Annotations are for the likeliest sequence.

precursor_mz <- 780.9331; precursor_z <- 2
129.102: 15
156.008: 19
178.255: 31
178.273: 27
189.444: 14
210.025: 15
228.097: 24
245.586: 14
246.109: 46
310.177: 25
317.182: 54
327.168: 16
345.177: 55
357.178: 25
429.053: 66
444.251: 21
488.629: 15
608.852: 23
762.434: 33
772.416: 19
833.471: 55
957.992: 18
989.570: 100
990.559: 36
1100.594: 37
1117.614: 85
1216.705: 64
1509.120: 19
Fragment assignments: 129.102 [y1-H2O] | 228.097 [b3-H2O] | 246.109 [b3] | 317.182 [a4] | 327.168 [b4-H2O] | 345.177 [b4] | 444.251 [b5] | 608.852 [y12++] | 762.434 [y7] | 772.416 [precursor-NH3++] | 833.471 [y8] | 989.570 [y10] | 1100.594 [y11-NH3] | 1117.614 [y11] | 1216.705 [y12]
Leading candidate: TSGVVQGVASVAEKTK - high
Modified residues: none | Precursor error: -0.2 ppm | Explained intensity: 67% | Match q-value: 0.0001 | Protein: Beta-synuclein (Sncb, Q91ZZ3) | Position in protein: 44-59

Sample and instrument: Organism: Mus musculus. Sample details: material: brain; time: adult; extract: 80S ribosome (monosome) proteins. Proteolysis was carried out with trypsin. The instrument in this experiment was Orbitrap Fusion Lumos; ions were fragmented by HCD.